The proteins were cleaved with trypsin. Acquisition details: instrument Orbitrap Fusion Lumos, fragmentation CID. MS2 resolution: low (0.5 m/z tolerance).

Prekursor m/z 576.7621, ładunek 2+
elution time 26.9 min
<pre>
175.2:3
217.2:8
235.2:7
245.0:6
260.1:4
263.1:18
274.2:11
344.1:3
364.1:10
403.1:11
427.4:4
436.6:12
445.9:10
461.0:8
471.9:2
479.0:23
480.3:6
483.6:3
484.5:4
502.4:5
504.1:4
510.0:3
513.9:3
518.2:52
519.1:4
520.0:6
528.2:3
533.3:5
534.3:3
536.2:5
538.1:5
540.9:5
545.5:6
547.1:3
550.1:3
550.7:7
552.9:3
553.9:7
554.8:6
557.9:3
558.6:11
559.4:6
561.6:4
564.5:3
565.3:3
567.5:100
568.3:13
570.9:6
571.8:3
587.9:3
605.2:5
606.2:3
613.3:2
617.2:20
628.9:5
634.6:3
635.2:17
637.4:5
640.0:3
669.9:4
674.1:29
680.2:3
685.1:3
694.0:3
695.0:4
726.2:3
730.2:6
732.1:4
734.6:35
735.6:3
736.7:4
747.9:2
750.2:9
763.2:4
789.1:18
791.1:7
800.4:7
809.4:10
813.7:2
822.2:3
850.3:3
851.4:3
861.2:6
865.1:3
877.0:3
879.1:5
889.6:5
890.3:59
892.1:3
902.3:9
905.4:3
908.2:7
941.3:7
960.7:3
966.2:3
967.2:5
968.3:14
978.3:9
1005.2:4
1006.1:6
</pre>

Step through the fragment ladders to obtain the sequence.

The neutral mass calculated from the precursor m/z 576.7621 and charge 2+ is 1151.510 Da.

y series, reading in from the C-terminus, initial value water plus a proton (19.018):
y2 274.2: +255.2 = perhaps R + V (order unknown)
y3 403.1: +128.9 = E
y4 518.2: +115.1 = D
y ion 674.1: +155.9 = perhaps R, or G + V (order unknown)
y ion 789.1: +115.0 = D
y ion 890.3: +101.2 = T
Last y -> MH+ (whole peptide): 262.2 = perhaps D + F, or D + M(+15.99), or M + M, or V + Y (order unknown)

b series, read from the N-terminus, beginning at a proton (1.007):
b2 263.1: +262.1 = perhaps D + F, or D + M(+15.99), or M + M, or V + Y (order unknown)
b3 364.1: +101.0 = T
b4 479.0: +114.9 = D
b5 536.2: +57.2 = G
b6 635.2: +99.0 = V
b7 750.2: +115.0 = D
b ion 978.3: +228.1 = unidentified residues
From the final b ion to the whole peptide (MH+ minus water): 156.2 = R

Joining the ladders at b 978.3 and y 274.2: 99.0 = V

The steps fix <gap 262.1>TDGVDEVR, where a mass stands for residues that they leave open.

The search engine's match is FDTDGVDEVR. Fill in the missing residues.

FD accounts for the 262.1 gap (calc. 262.095).
Total: 1151.509 Da calculated, 1151.510 Da from the precursor.

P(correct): 0.99
Identified fragments: {"567.5": "p-H2O^2+", "890.3": "y8", "518.2": "y4", "674.1": "y6", "479.0": "b4", "617.2": "y5 or b6-H2O", "263.1": "b2", "789.1": "y7", "635.2": "b6", "436.6": "y8-H2O^2+", "274.2": "y2", "403.1": "y3", "445.9": "y8^2+", "364.1": "b3", "750.2": "b7", "978.3": "b9", "245.0": "b2-H2O", "536.2": "b5", "519.1": "y4 isotope"}